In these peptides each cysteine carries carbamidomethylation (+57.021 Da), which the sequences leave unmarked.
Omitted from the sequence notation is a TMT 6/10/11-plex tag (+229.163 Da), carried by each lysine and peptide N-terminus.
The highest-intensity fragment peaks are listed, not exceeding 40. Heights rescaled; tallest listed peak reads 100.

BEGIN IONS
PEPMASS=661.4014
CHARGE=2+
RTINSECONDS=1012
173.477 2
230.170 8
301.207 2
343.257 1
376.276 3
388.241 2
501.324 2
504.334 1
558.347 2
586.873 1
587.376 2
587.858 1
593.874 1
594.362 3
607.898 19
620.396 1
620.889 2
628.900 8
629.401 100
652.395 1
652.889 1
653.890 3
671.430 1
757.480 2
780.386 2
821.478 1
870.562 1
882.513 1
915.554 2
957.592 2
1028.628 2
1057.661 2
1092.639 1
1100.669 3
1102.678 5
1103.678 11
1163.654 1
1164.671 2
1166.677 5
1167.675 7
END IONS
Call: ASLGLM(ox)QK - 0.90
Calculated mass: 1320.7841 Da
Annotated peaks: 230.170 -> tag ion | 301.207 -> b(1)+ | 376.276 -> y(1)+ | 388.241 -> b(2)+ | 501.324 -> b(3)+ | 504.334 -> y(2)+ | 558.347 -> b(4)+ | 587.376 -> y(3)-CH4SO+ | 629.401 -> prec-CH4SO++ | 652.395 -> prec-H2O++ | 652.889 -> prec-NH3++ | 671.430 -> b(5)+ | 757.480 -> y(5)-CH4SO+ | 821.478 -> y(5)+ | 870.562 -> y(6)-CH4SO+ | 957.592 -> y(7)-CH4SO+

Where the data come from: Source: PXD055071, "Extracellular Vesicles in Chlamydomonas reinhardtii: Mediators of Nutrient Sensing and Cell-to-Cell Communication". organism=Chlamydomonas reinhardtii. Conditions of this sample: material: extracellular vesicles from culture medium. Digestion enzyme: trypsin. Fragmentation was carried out by HCD, with Orbitrap Fusion as the instrument.